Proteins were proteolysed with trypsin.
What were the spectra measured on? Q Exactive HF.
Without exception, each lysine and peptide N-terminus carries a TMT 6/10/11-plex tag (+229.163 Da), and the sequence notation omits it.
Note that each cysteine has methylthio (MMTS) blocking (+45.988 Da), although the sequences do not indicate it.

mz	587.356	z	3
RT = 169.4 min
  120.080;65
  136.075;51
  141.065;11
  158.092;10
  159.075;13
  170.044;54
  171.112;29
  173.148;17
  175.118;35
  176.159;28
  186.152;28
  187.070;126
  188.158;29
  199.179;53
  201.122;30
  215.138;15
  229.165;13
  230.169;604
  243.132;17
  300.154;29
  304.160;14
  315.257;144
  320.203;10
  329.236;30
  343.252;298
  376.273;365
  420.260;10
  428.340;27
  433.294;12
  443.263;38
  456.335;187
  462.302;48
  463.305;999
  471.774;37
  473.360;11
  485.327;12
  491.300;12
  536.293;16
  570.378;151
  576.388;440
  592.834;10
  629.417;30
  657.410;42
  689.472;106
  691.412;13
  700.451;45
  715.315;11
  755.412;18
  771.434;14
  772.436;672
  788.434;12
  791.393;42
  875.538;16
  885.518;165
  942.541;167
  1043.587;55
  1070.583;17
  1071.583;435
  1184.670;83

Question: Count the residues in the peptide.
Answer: The peptide has 12 residues.

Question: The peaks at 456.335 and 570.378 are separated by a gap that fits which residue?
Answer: Gap of 114.043 observed, consistent with residue mass 114.043 for asparagine (N).

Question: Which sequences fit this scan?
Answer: LLNSDLGELISK
Match probability: 99%

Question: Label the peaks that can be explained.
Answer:
463.305,y2
772.436,b5
230.169,intact tag
576.388,y3
1071.583,b8
376.273,y1
343.252,b1
456.335,b2
942.541,b7
885.518,b6
570.378,b3
315.257,a1
187.070,int GE
689.472,y4
1184.670,b9
1043.587,a8
657.410,b4
201.122,int IS
629.417,a4
300.154,int LGE
171.112,int LG
428.340,a2
755.412,b5-NH3
243.132,int EL
875.538,y6
215.138,int EL-CO
159.075,int GE-CO

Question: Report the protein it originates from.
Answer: Focal adhesion kinase 1 (Ptk2, P34152, Mus musculus), residues 989 to 1000; number of other genes with the same peptide: 1.